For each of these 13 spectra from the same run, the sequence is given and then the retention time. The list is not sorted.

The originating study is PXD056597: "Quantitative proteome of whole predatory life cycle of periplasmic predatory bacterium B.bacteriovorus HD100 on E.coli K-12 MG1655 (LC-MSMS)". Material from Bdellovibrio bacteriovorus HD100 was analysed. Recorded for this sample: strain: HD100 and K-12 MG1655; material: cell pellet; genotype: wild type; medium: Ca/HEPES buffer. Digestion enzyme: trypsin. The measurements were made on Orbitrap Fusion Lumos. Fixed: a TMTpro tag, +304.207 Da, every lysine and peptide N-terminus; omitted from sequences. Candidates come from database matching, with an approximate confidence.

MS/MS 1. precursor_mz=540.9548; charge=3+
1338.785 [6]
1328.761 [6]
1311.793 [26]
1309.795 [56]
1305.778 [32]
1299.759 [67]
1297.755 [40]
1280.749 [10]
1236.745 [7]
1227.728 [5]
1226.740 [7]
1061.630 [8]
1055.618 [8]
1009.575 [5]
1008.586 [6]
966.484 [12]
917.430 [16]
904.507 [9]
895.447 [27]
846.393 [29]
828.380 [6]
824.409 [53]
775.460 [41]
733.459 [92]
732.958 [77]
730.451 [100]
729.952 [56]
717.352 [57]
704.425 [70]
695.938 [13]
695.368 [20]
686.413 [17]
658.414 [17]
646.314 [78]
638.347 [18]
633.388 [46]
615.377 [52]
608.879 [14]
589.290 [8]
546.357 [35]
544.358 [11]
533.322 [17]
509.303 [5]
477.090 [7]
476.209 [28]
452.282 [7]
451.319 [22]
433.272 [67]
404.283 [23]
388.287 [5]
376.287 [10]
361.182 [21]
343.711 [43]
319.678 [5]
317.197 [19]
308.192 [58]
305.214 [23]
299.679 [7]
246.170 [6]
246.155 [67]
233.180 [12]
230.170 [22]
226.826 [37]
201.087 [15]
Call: QLSAAEAGLDDAR
Match probability: 99%
Fragment assignments: 246.155 -> y2, 305.214 -> tag ion, 361.182 -> y3, 433.272 -> b1, 476.209 -> y4, 546.357 -> b2, 589.290 -> y5, 615.377 -> b3-H2O, 633.388 -> b3, 646.314 -> y6, 686.413 -> b4-H2O, 704.425 -> b4, 717.352 -> y7, 775.460 -> b5, 828.380 -> y8-H2O, 846.393 -> y8, 904.507 -> b6, 917.430 -> y9
RT: 54.2 min

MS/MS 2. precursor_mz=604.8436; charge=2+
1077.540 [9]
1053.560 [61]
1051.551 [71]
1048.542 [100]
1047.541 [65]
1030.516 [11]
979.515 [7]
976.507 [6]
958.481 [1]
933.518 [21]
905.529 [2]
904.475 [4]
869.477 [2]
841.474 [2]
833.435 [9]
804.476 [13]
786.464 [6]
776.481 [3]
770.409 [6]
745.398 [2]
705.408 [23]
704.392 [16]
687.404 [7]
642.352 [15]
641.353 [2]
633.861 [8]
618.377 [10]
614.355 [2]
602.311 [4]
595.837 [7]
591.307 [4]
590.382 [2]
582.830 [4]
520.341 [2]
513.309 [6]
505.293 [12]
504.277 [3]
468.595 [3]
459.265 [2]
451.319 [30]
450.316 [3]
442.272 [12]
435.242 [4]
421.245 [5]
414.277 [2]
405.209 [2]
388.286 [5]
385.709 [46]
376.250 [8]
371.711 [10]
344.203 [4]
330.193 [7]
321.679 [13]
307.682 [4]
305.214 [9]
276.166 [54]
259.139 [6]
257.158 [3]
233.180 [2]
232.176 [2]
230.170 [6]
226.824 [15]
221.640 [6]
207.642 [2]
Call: AELSVETR
Match probability: 99%
Fragment assignments: 259.139 -> y2-NH3, 276.166 -> y2, 305.214 -> tag ion, 376.250 -> b1, 405.209 -> y3, 504.277 -> y4, 505.293 -> b2, 590.382 -> a3, 591.307 -> y5, 595.837 -> precursor-H2O 2+, 618.377 -> b3, 687.404 -> b4-H2O, 704.392 -> y6, 705.408 -> b4, 776.481 -> a5, 786.464 -> b5-H2O, 804.476 -> b5, 833.435 -> y7, 905.529 -> a6, 933.518 -> b6
RT: 45.1 min

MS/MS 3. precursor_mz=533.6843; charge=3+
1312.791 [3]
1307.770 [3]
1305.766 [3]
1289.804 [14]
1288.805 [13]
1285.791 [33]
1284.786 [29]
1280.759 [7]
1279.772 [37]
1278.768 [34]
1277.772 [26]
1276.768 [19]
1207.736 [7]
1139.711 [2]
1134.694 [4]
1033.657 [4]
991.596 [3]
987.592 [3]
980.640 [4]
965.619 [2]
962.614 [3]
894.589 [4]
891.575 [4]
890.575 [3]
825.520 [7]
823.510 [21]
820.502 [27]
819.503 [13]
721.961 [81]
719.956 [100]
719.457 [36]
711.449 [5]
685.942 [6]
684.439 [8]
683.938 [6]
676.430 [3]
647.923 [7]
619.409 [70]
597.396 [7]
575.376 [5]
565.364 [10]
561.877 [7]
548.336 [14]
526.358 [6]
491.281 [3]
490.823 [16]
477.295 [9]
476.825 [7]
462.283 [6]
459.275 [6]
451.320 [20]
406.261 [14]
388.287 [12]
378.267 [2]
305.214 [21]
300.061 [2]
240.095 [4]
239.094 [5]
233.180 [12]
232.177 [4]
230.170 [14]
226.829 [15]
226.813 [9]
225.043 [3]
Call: TAAKPAK
Match probability: 98%
Fragment assignments: 305.214 -> tag ion, 378.267 -> a1, 406.261 -> b1, 451.320 -> y1, 477.295 -> b2, 490.823 -> b4 2+, 526.358 -> y4 2+, 548.336 -> b3, 561.877 -> y5 2+, 597.396 -> y6 2+, 619.409 -> y3, 980.640 -> b4
RT: 38.3 min

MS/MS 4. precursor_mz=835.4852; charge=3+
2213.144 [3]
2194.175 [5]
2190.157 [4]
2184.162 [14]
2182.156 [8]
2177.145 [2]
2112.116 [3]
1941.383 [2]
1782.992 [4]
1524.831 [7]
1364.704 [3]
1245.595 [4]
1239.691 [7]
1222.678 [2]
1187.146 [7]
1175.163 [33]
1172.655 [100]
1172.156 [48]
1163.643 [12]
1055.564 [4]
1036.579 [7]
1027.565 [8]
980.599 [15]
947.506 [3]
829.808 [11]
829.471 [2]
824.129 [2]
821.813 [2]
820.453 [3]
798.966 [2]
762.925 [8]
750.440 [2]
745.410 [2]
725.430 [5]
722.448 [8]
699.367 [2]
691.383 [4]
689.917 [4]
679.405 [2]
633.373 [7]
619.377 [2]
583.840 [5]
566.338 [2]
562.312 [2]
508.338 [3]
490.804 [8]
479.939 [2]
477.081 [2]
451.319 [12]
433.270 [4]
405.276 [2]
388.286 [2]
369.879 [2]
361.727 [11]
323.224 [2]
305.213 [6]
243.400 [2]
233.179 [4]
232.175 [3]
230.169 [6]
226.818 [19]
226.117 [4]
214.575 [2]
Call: QKDWVLAFADRDK
Match probability: 99%
Fragment assignments: 305.213 -> tag ion, 361.727 -> y3 2+, 405.276 -> a1, 433.270 -> b1, 451.319 -> y1, 490.804 -> b3 2+, 566.338 -> y2, 583.840 -> b4 2+, 633.373 -> b5 2+, 689.917 -> b6 2+, 722.448 -> y3, 725.430 -> b7 2+, 762.925 -> y10 2+, 798.966 -> b8 2+, 820.453 -> y11 2+, 829.471 -> precursor-H2O 3+, 829.808 -> precursor-NH3 3+, 980.599 -> b3, 1027.565 -> b12 2+, 1036.579 -> y12 2+, 1055.564 -> y6, 1222.678 -> y8-NH3, 1239.691 -> y8, 1524.831 -> y10, 1782.992 -> b10
RT: 74.2 min

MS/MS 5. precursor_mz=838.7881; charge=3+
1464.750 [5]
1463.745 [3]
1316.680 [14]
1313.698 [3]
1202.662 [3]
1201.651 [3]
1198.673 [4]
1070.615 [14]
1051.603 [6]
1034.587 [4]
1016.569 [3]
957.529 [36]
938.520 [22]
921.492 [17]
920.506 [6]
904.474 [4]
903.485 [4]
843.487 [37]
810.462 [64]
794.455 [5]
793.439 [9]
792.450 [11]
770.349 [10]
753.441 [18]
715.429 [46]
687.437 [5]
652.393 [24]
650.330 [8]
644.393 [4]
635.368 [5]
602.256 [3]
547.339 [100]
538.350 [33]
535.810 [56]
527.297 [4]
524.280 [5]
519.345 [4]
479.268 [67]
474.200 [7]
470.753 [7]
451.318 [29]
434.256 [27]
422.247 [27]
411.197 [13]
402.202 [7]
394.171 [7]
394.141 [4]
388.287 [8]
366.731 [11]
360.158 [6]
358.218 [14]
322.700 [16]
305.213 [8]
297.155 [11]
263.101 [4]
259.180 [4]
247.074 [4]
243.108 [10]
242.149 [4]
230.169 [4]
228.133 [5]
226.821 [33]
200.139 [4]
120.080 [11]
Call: ELPAQNLMDFLQGTNSK
Match probability: 99%
Fragment assignments: 120.080 -> imm. F, 200.139 -> internal NL-CO, 228.133 -> internal NL, 242.149 -> internal LQ, 243.108 -> internal QN, 247.074 -> internal MD, 263.101 -> internal DF, 297.155 -> internal PAQ, 305.213 -> tag ion, 360.158 -> internal LMD, 394.141 -> internal MDF, 411.197 -> internal PAQN, 434.256 -> b1, 451.318 -> y1, 474.200 -> internal NLMD, 519.345 -> a2, 524.280 -> internal PAQNL, 538.350 -> y2, 547.339 -> b2, 635.368 -> y3-NH3, 644.393 -> b3, 652.393 -> y3, 687.437 -> a4, 715.429 -> b4, 753.441 -> y4, 792.450 -> y5-H2O, 793.439 -> y5-NH3, 810.462 -> y5, 843.487 -> b5, 920.506 -> y6-H2O, 921.492 -> y6-NH3, 938.520 -> y6, 957.529 -> b6, 1051.603 -> y7, 1070.615 -> b7, 1198.673 -> y8, 1201.651 -> b8, 1202.662 -> b8 isotope, 1313.698 -> y9, 1316.680 -> b9, 1463.745 -> b10, 1464.750 -> b10 isotope
RT: 89.7 min

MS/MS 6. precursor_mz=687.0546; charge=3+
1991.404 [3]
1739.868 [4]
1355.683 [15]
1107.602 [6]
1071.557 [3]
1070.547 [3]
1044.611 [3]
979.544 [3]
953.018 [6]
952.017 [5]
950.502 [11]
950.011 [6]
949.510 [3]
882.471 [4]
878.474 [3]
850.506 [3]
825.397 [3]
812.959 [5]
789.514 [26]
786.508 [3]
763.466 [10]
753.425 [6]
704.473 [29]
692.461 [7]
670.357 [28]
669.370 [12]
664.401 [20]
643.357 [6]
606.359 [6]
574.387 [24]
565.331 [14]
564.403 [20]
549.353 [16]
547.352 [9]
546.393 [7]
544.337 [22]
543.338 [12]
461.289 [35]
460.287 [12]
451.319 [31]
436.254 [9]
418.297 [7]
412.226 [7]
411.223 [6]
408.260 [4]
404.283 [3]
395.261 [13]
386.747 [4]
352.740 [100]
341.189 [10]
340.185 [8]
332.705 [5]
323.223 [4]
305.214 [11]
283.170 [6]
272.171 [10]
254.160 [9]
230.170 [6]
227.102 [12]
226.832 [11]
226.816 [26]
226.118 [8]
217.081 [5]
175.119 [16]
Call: MLGFESTIGDPRK
Match probability: 99%
Fragment assignments: 305.214 -> tag ion, 352.740 -> y3 2+, 408.260 -> a1, 436.254 -> b1, 451.319 -> y1, 606.359 -> b3, 704.473 -> y3, 753.425 -> b4, 882.471 -> b5, 1070.547 -> b7, 1071.557 -> b7 isotope, 1355.683 -> b10
Likely interfering peptide: LM(ox)VVSEQYPQLK [z=3] - 564.403 -> y2, 565.331 -> b2, 664.401 -> b3, 692.461 -> y3, 763.466 -> b4, 789.514 -> y4, 850.506 -> b5, 979.544 -> b6, 1107.602 -> b7
RT: 71.6 min

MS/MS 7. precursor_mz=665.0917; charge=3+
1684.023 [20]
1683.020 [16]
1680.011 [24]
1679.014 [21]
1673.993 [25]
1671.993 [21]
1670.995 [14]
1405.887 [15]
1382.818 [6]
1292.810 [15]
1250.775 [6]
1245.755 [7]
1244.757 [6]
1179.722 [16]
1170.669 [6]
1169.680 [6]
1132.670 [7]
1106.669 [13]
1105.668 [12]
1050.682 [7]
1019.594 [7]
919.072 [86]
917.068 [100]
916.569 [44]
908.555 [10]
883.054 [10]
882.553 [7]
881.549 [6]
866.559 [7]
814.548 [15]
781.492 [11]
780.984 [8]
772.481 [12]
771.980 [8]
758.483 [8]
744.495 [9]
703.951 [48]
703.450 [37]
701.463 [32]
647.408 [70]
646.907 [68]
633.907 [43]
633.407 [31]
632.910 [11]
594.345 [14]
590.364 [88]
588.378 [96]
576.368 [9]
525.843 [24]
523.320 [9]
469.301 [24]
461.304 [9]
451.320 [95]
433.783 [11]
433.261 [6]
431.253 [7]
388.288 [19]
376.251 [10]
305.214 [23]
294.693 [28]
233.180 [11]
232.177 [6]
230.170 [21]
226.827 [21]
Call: KEALELLHK
Match probability: 99%
Fragment assignments: 294.693 -> y2 2+, 305.214 -> tag ion, 433.783 -> b2 2+, 451.320 -> y1, 469.301 -> b3 2+, 525.843 -> b4 2+, 588.378 -> y2, 590.364 -> b5 2+, 646.907 -> b6 2+, 647.408 -> b6 2+ isotope, 701.463 -> y3, 703.450 -> b7 2+, 703.951 -> b7 2+ isotope, 771.980 -> b8 2+, 772.481 -> b8 2+ isotope, 814.548 -> y4, 866.559 -> b2, 1050.682 -> b4, 1179.722 -> b5, 1292.810 -> b6, 1405.887 -> b7
RT: 65.5 min

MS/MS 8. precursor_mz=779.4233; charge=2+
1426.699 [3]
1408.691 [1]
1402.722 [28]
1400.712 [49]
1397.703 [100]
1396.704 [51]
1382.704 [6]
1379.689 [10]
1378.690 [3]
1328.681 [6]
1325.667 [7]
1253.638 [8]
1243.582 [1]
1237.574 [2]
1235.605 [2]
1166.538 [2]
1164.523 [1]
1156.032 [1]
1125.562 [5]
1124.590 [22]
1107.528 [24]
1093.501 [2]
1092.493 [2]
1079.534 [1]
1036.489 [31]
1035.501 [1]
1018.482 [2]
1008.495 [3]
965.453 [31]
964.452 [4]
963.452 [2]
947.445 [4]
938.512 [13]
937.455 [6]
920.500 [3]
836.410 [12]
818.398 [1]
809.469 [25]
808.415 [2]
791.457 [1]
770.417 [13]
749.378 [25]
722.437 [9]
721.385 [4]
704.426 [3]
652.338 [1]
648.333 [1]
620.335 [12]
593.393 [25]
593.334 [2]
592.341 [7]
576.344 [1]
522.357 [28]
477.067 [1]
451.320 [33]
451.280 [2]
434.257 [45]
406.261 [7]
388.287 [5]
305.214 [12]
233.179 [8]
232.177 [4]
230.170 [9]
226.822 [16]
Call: EWESEAAK
Match probability: 99%
Fragment assignments: 305.214 -> tag ion, 406.261 -> a1, 434.257 -> b1, 451.320 -> y1, 522.357 -> y2, 592.341 -> a2, 593.393 -> y3, 620.335 -> b2, 704.426 -> y4-H2O, 721.385 -> a3, 722.437 -> y4, 749.378 -> b3, 770.417 -> precursor-H2O 2+, 791.457 -> y5-H2O, 808.415 -> a4, 809.469 -> y5, 818.398 -> b4-H2O, 836.410 -> b4, 920.500 -> y6-H2O, 937.455 -> a5, 938.512 -> y6, 947.445 -> b5-H2O, 965.453 -> b5, 1008.495 -> a6, 1018.482 -> b6-H2O, 1036.489 -> b6, 1079.534 -> a7, 1107.528 -> b7, 1124.590 -> y7
RT: 51.6 min

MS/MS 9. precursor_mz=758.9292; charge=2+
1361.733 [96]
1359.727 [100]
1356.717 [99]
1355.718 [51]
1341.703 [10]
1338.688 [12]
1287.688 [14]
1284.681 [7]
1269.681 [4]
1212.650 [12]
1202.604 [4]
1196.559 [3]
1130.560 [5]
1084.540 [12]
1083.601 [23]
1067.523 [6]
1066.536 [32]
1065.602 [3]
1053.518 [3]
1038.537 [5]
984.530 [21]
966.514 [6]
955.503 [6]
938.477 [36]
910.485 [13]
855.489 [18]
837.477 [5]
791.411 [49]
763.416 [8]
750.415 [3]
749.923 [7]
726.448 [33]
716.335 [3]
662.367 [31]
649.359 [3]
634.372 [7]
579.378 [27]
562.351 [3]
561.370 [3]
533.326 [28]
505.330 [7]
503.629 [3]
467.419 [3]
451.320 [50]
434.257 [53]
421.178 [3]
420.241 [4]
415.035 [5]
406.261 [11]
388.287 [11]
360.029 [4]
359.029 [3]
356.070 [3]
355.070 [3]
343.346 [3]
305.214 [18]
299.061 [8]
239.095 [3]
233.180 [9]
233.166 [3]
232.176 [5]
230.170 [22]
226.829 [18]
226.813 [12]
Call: EVEEFQK
Match probability: 99%
Fragment assignments: 305.214 -> tag ion, 406.261 -> a1, 434.257 -> b1, 451.320 -> y1, 505.330 -> a2, 533.326 -> b2, 561.370 -> y2-H2O, 562.351 -> y2-NH3, 579.378 -> y2, 634.372 -> a3, 662.367 -> b3, 726.448 -> y3, 749.923 -> precursor-H2O 2+, 750.415 -> precursor-NH3 2+, 763.416 -> a4, 791.411 -> b4, 837.477 -> y4-H2O, 855.489 -> y4, 910.485 -> a5, 938.477 -> b5, 966.514 -> y5-H2O, 984.530 -> y5, 1038.537 -> a6, 1066.536 -> b6, 1083.601 -> y6
RT: 54.0 min

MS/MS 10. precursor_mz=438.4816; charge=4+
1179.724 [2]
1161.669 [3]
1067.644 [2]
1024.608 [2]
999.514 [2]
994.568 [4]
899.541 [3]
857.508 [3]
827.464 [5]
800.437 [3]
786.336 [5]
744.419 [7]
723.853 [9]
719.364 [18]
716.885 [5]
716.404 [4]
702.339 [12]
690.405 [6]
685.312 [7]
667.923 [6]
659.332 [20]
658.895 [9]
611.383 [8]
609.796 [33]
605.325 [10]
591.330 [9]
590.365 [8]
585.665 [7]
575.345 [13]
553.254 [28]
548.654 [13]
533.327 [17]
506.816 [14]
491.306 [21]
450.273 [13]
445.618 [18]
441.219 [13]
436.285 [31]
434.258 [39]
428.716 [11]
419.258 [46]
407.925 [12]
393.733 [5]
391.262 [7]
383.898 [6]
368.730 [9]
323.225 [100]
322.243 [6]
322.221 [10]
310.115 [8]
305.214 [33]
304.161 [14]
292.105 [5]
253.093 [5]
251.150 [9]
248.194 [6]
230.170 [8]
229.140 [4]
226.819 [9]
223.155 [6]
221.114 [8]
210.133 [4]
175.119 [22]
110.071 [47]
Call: EVLYRDETHER
Match probability: 99%
Fragment assignments: 110.071 -> imm. H, 175.119 -> y1, 221.114 -> y3 2+, 304.161 -> y2, 305.214 -> tag ion, 434.258 -> b1, 441.219 -> y3, 533.327 -> b2, 553.254 -> y8 2+, 605.325 -> b7 2+, 609.796 -> y9 2+, 659.332 -> y10 2+, 786.336 -> y6
RT: 36.8 min

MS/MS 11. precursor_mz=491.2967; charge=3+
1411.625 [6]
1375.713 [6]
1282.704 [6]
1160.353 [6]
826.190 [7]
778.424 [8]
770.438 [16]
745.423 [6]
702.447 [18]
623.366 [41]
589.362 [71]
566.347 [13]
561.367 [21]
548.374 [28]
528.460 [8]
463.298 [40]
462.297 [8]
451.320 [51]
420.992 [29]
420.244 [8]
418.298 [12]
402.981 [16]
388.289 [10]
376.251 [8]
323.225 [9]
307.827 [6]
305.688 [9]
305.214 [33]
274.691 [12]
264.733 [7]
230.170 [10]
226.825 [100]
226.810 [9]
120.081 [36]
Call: ANVLFGDK
Match probability: 99%
Fragment assignments: 120.081 -> imm. F, 305.214 -> tag ion, 376.251 -> b1, 451.320 -> y1, 462.297 -> a2, 561.367 -> a3, 566.347 -> y2, 589.362 -> b3, 623.366 -> y3, 702.447 -> b4, 770.438 -> y4
RT: 69.9 min

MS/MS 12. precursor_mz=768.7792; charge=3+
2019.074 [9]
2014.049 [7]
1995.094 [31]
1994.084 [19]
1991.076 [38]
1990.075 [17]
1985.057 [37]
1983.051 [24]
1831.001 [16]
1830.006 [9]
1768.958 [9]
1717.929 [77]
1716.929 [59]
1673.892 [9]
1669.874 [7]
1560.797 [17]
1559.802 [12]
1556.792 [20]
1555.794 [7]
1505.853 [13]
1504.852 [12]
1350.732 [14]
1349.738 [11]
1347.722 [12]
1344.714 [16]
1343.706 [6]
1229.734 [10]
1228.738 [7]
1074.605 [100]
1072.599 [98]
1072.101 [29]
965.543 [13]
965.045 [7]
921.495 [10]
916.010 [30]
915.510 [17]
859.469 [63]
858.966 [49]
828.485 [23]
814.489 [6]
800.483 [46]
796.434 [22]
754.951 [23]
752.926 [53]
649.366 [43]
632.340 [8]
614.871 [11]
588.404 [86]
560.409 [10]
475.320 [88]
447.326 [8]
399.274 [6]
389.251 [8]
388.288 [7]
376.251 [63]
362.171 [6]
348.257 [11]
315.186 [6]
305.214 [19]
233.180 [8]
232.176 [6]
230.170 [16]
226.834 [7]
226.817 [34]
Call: AVLPDFEKFPYTIR
Match probability: 99%
Fragment assignments: 305.214 -> tag ion, 348.257 -> a1, 362.171 -> internal PYT, 376.251 -> b1, 389.251 -> y3, 447.326 -> a2, 475.320 -> b2, 560.409 -> a3, 588.404 -> b3, 614.871 -> y7 2+, 632.340 -> y5-NH3, 649.366 -> y5, 752.926 -> y9 2+, 754.951 -> b8 2+, 796.434 -> y6, 800.483 -> b5, 828.485 -> b9 2+, 858.966 -> y11 2+, 859.469 -> y11 2+ isotope, 915.510 -> y12 2+, 916.010 -> y12 2+ isotope, 921.495 -> internal PDFEK, 965.045 -> y13 2+, 965.543 -> y13 2+ isotope, 1228.738 -> y7, 1229.734 -> y7 isotope, 1504.852 -> y9, 1505.853 -> y9 isotope, 1716.929 -> y11, 1717.929 -> y11 isotope, 1830.006 -> y12, 1831.001 -> y12 isotope
RT: 84.7 min

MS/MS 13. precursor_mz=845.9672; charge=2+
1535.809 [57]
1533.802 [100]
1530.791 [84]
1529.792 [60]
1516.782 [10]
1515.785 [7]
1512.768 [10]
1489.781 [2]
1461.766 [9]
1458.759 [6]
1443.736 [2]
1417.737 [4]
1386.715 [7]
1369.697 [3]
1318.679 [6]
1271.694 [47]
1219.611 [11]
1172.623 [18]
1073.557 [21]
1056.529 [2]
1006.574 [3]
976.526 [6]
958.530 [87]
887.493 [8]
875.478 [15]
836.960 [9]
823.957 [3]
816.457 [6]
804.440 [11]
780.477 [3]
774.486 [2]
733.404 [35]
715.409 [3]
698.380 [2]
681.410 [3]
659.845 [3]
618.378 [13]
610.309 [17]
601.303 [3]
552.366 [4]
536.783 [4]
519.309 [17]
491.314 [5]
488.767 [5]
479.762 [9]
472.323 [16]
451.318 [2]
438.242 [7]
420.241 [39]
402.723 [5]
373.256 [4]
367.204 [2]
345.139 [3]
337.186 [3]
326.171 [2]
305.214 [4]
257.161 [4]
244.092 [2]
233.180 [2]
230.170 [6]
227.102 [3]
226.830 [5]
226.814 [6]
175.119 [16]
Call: DVVDAATNEVVVR
Match probability: 99%
Fragment assignments: 175.119 -> y1, 244.092 -> internal NE, 257.161 -> y2-NH3, 305.214 -> tag ion, 345.139 -> internal TNE, 373.256 -> y3, 420.241 -> b1, 472.323 -> y4, 491.314 -> a2, 519.309 -> b2, 618.378 -> b3, 698.380 -> y6-NH3, 715.409 -> y6, 733.404 -> b4, 804.440 -> b5, 816.457 -> y7, 836.960 -> precursor-H2O 2+, 875.478 -> b6, 887.493 -> y8, 958.530 -> y9, 976.526 -> b7, 1056.529 -> y10-NH3, 1073.557 -> y10, 1172.623 -> y11, 1219.611 -> b9, 1271.694 -> y12, 1318.679 -> b10, 1417.737 -> b11
RT: 61.4 min